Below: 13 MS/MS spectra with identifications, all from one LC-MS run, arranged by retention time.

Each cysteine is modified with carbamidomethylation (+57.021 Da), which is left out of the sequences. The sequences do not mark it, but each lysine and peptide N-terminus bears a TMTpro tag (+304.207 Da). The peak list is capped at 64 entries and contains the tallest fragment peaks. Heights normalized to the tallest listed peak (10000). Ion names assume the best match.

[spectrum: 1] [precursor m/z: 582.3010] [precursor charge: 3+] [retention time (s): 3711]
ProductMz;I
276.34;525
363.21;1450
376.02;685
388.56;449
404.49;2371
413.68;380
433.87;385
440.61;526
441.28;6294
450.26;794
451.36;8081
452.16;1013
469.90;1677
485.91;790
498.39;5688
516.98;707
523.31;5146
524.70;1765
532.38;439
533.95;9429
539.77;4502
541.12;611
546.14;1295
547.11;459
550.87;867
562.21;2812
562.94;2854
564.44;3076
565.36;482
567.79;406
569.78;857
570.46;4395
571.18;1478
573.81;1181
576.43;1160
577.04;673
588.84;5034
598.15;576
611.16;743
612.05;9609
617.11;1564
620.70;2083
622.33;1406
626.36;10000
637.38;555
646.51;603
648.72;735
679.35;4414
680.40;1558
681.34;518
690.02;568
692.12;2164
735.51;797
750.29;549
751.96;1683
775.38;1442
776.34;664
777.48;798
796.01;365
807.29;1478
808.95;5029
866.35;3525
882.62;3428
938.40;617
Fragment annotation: y2 (276.34), y3 (363.21), y7 2+ (376.02), y8 2+ or b1 (404.49), b5 2+ (469.90), y9 2+ (485.91), b6 2+ (498.39), y4 (523.31), b7 2+ (533.95), b8 2+ (562.21), precursor-H2O 3+ (576.43), b9 2+ (612.05), y5 (622.33), b3 (646.51), y6 (679.35), y6 M+1 (680.40), b10 2+ (692.12), b11 2+ (735.51), y7 (750.29), b4 (775.38), b4 M+1 (776.34), y8 (807.29)
Ranked matches: {"VLEEYGAGVCSTR": "probable"}

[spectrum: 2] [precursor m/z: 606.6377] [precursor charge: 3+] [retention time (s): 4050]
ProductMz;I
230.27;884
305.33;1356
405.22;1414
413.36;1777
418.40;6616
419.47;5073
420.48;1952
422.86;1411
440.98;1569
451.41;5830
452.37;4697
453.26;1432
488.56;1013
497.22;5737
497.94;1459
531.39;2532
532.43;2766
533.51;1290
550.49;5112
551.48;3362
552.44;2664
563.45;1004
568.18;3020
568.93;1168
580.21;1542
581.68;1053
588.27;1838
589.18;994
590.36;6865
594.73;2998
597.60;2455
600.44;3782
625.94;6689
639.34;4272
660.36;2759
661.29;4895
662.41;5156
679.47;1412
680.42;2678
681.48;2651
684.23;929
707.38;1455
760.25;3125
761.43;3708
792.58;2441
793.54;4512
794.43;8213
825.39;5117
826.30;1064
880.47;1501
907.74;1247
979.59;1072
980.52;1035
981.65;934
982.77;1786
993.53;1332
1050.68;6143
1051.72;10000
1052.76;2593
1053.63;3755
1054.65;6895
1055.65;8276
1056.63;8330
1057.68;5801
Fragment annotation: y3 (405.22), y6 2+ (413.36), b6 2+ (440.98), b7 2+ (497.22), y4 (568.18), b8 2+ (590.36), b9 2+ (625.94), y5 (639.34), b10 2+ (707.38), y6 (825.39), y6 M+1 (826.30), b6 (880.47), b7 (993.53)
Ranked matches: {"DSSTGQLWAYTER": "probable"}

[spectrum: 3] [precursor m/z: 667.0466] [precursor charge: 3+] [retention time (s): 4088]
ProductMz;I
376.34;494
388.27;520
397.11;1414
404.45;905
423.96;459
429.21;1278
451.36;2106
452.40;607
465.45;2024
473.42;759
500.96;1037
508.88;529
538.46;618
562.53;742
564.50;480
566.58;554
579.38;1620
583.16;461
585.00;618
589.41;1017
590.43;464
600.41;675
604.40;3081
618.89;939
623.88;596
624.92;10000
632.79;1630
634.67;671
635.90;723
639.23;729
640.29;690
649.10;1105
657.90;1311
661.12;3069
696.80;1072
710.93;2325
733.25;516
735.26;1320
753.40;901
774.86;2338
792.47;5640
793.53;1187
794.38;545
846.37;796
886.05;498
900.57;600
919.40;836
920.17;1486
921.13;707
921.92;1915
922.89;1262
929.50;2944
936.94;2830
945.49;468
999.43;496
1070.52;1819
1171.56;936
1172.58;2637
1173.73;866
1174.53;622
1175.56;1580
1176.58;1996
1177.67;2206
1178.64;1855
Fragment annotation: y1 (451.36), y6 2+ (465.45), y7 2+ (500.96), y2 (579.38), b8 2+ (604.40), b9 2+ (632.79), b11 2+ (710.93), b4 (753.40), b12 2+ or y12 2+ (774.86), y5 (792.47), y5 M+1 (793.53), b5 (900.57), y6 (929.50), b6 (999.43), b7 (1070.52)
Ranked matches: {"FATEFVAHGGVQK": "confident"}

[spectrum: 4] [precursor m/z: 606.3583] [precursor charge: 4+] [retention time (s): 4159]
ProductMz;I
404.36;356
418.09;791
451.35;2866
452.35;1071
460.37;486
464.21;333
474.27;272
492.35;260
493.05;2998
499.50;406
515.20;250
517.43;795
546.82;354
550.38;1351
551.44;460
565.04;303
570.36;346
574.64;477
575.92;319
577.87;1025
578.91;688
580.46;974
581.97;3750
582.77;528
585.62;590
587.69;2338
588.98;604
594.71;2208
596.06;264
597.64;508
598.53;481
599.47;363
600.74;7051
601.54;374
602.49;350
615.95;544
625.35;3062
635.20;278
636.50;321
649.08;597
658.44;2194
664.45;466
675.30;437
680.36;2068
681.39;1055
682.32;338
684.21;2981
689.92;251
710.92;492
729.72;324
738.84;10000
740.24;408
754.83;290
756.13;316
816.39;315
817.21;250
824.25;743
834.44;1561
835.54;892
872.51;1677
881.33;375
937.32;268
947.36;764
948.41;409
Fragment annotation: b1 (404.36), y1 (451.35), y1 M+1 (452.35), b2 (517.43), y2 (550.38), y2 M+1 (551.44), y7 2+ (577.87), y13 3+ (581.97), b13 3+ (587.69), b14 3+ (625.35), b3 (680.36), b3 M+1 (681.39), y10 2+ (738.84), b5 (834.44), b5 M+1 (835.54)
Ranked matches: {"VIYPGLPSHPQHELVK": "confident"}

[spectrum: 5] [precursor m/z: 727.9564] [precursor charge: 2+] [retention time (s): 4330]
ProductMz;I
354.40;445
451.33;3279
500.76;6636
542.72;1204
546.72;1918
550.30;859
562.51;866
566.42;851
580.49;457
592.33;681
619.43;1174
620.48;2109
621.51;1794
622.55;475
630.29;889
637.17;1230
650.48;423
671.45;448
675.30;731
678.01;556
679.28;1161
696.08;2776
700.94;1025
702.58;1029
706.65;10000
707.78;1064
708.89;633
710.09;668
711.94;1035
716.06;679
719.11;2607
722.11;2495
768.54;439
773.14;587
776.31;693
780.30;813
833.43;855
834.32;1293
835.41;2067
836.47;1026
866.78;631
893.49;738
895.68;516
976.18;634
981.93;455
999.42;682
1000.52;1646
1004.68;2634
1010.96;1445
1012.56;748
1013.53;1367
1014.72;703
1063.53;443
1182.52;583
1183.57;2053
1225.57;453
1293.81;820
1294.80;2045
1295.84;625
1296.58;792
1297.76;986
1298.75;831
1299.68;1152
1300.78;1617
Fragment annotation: y1 (451.33), b3 (562.51), y2 (566.42), b4 (675.30), y3 (679.28), precursor-H2O 2+ (719.11), b5 (776.31), y4 (780.30), y5 (893.49), b7 (1004.68), y7 (1063.53)
Ranked matches: {"SGILTLDK": "probable"}

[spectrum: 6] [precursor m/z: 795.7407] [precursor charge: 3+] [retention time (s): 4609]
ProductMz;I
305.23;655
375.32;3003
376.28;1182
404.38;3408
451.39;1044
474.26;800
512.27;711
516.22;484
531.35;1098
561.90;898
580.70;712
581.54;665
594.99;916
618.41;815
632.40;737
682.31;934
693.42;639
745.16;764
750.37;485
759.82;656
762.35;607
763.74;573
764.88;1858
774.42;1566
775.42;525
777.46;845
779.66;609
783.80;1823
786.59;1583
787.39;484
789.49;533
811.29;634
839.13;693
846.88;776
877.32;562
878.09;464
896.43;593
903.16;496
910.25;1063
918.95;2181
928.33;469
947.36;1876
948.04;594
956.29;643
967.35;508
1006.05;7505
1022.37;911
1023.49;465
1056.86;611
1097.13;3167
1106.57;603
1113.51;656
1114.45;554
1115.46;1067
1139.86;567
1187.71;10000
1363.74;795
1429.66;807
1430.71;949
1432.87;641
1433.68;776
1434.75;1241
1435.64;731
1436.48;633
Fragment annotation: y3 (375.32), y4 (474.26), y5 (531.35), b7 2+ (561.90), b8 2+ (618.41), b9 2+ or y12 2+ (682.31), b13-H2O 2+ (918.95), b14-H2O 2+ (947.36), b15 2+ (1006.05), y9 (1022.37), b17-H2O 2+ (1097.13), b9 (1363.74)
Ranked matches: {"TTLENCVLQCETTGVTVR": "probable"}

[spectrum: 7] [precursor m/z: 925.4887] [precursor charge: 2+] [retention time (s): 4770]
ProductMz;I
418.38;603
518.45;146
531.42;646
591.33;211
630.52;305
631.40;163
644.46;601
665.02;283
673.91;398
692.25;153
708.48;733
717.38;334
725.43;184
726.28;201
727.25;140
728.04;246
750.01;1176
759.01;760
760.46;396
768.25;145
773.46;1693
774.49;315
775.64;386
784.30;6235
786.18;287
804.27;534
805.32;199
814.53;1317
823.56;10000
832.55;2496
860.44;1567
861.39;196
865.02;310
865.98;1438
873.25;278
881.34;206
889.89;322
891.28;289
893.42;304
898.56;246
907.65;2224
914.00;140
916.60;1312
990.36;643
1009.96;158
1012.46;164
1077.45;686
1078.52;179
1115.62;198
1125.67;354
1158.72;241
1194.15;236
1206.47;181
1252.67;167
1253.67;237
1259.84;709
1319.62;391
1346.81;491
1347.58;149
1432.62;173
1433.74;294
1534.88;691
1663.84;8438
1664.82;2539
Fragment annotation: b1 (418.38), b2 (531.42), y6 (591.33), b3 (644.46), b4 (773.46), b4 M+1 (774.49), a5 (832.55), b5 (860.44), b5 M+1 (861.39), y9 (893.42), precursor-H2O 2+ (916.60), y10 (990.36), y11 (1077.45), y11 M+1 (1078.52), b8 (1158.72), b9 (1259.84), y13 (1319.62), b10 (1346.81), b11 (1433.74), b12 (1534.88), b13 (1663.84), b13 M+1 (1664.82)
Ranked matches: {"LIIESPSNTSSTEPA": "confident"}

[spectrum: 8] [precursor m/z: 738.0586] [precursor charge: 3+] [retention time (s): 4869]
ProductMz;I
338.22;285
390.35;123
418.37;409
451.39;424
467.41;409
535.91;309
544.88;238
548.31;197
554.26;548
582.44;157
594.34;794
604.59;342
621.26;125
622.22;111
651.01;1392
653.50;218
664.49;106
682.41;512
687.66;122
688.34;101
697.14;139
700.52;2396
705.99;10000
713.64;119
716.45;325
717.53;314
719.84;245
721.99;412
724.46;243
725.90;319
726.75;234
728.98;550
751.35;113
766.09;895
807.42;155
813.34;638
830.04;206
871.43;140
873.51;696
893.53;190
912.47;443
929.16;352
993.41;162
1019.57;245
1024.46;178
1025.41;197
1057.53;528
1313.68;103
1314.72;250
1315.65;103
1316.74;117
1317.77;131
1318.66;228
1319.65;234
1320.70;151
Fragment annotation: y2 (338.22), b8-H2O 2+ (535.91), b8 2+ (544.88), y4 (554.26), b9 2+ (594.34), b10 2+ (651.01), y5 (682.41), b11 2+ (700.52), a5 (716.45), y12-H2O 2+ (725.90), b12 2+ (766.09), y6 (813.34), b13 2+ (830.04), b14 2+ (873.51), y7 (912.47), b15-H2O 2+ (929.16), b16 2+ (1019.57)
Ranked matches: {"ATAPVQSEVLVMQSEYR": "probable"}

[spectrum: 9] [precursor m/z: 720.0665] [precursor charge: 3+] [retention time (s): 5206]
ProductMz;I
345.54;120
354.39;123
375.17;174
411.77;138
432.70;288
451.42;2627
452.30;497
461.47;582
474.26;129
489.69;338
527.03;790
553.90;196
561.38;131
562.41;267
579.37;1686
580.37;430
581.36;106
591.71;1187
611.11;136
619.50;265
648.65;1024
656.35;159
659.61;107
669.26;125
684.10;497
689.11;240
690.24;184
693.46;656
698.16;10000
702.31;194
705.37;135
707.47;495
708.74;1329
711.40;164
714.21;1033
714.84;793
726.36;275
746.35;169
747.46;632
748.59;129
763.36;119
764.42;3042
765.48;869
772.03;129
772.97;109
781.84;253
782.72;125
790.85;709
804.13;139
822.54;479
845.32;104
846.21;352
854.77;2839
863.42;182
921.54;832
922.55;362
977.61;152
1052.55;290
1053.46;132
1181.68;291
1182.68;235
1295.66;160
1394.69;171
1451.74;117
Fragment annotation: y1 (451.42), y1 M+1 (452.30), b7 2+ (527.03), y2-NH3 (562.41), y2 (579.37), y2 M+1 (580.37), b8 2+ (591.71), y8 2+ (619.50), b9 2+ (648.65), b10-H2O 2+ (689.11), b10 2+ (698.16), y3 (707.47), precursor-H2O 3+ (714.21), b11 2+ (726.36), y4-NH3 (747.46), y4-NH3 M+1 (748.59), y4 (764.42), y4 M+1 (765.48), b5 (822.54), b13 2+ (854.77), b6 (921.54), b6 M+1 (922.55), b7 (1052.55), b7 M+1 (1053.46), b8 (1181.68), b8 M+1 (1182.68), b9 (1295.66), b11 (1451.74)
Ranked matches: {"ISSMVVMENVGQQK": "confident"}

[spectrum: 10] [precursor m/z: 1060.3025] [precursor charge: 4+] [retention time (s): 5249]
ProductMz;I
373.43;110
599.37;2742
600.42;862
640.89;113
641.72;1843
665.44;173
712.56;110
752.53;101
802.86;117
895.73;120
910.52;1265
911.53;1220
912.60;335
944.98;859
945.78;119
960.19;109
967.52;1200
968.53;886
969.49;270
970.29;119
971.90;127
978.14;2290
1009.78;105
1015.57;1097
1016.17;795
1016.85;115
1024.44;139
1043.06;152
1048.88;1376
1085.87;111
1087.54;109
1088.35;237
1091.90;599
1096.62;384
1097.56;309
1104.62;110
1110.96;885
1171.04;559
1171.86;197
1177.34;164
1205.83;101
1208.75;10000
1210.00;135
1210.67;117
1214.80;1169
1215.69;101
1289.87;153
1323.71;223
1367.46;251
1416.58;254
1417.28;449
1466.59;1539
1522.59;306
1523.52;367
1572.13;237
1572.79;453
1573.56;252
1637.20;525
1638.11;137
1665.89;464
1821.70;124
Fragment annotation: y5 (599.37), y5 M+1 (600.42), b6 2+ (641.72), y8 (910.52), y9 (967.52), y9 M+1 (968.53), y10 (1096.62), y10 M+1 (1097.56), b16-H2O 2+ (1171.04), b20 2+ (1416.58), b22 2+ (1522.59), b23 2+ (1572.13)
Ranked matches: {"SCLSPKPPQGQEQQGQEDEVVLVEGPTLPETPR": "probable"}

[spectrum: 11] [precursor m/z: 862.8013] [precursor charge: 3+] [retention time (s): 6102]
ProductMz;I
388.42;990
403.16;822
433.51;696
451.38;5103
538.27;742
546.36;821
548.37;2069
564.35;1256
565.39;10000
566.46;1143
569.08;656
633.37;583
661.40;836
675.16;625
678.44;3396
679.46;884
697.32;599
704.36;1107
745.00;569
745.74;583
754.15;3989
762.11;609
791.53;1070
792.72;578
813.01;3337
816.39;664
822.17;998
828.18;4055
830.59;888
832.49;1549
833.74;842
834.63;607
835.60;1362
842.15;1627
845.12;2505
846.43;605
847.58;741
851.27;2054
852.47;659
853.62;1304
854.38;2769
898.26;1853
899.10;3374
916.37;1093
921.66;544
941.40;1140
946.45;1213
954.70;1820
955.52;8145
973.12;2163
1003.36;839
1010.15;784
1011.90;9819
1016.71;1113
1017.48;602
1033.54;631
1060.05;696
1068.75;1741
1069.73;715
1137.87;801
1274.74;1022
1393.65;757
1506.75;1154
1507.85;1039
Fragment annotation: y1 (451.38), b2 (546.36), y2-NH3 (548.37), y2 (565.39), y2 M+1 (566.46), b3 (633.37), y8 2+ or y3-NH3 (661.40), y3 (678.44), y3 M+1 (679.46), b10 2+ (697.32), b4 (704.36), b11-H2O 2+ (745.00), b11 2+ (754.15), y4 (791.53), y4 M+1 (792.72), b5 (832.49), b12 2+ (833.74), b13 2+ (898.26), b15 2+ (1011.90), b16 2+ or y16-H2O 2+ (1068.75), b10 (1393.65), b11 (1506.75), b11 M+1 (1507.85)
Ranked matches: {"QLSAQGQM(+15.99)TQLCELINK": "confident"}

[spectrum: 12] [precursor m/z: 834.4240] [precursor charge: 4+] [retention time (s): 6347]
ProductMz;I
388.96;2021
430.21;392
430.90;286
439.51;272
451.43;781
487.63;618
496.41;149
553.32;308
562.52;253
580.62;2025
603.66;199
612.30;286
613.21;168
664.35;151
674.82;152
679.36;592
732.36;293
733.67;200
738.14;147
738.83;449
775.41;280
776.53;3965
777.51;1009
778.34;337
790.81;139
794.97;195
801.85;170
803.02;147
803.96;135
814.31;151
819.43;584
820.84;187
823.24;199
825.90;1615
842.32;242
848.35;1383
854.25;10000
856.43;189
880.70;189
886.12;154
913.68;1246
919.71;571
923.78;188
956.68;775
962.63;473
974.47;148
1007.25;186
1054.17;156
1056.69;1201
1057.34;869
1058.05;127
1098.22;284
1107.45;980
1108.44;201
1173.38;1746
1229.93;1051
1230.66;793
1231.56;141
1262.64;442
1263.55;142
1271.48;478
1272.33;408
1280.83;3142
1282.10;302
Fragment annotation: y4 2+ (388.96), y5 2+ (439.51), y1 (451.43), y2 (580.62), y3 (679.36), y4 (776.53), y4 M+1 (777.51), b16 2+ (1056.69), b17-H2O 2+ (1098.22), b17 2+ (1107.45), b19 2+ (1229.93)
Ranked matches: {"EDGPSVFGSFFLQHCVTMNTPVEK": "probable"}

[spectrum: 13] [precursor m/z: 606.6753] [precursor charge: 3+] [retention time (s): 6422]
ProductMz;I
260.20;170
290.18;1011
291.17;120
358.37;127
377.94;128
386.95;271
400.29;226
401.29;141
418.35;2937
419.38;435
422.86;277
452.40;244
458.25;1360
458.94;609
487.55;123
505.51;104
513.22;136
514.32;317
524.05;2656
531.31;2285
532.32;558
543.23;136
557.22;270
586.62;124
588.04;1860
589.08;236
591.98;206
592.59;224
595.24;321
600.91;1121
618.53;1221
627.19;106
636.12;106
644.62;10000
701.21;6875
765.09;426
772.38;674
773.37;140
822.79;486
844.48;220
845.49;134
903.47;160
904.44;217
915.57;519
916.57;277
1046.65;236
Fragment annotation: y2 (290.18), y6 2+ (386.95), y3-H2O (400.29), b1 or y3 (418.35), y7 2+ (452.40), b6 2+ (458.25), y4-NH3 (514.32), b7 2+ (524.05), y4 (531.31), y4 M+1 (532.32), b8 2+ (588.04), y10-H2O 2+ (591.98), b3 (618.53), b9 2+ (644.62), b10 2+ or y12 2+ (701.21), b11 2+ (765.09), y6 (772.38), y6 M+1 (773.37), b5 (844.48), b5 M+1 (845.49), b6 (915.57), b6 M+1 (916.57), b7 (1046.65)
Ranked matches: {"ISLPEAMQLLQDR": "confident"}

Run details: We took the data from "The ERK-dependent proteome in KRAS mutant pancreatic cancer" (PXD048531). The sample was sourced from Homo sapiens. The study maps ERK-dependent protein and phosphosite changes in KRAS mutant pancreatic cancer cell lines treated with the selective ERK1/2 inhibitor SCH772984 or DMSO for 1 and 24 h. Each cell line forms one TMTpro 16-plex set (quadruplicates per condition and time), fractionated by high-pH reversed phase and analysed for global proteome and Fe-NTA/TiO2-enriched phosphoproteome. Sample details: material: cultured cells; health: pancreatic ductal adenocarcinoma (KRAS mutant); extract: total peptides (global proteome); multiplexed conditions: SCH772984 1 uM vs vehicle (DMSO), 1 h and 24 h; fraction: 16. Peptides were generated by digestion with trypsin. Instrument: Orbitrap Fusion Lumos, CID. Low-resolution MS/MS; allow 0.5 m/z on fragment masses.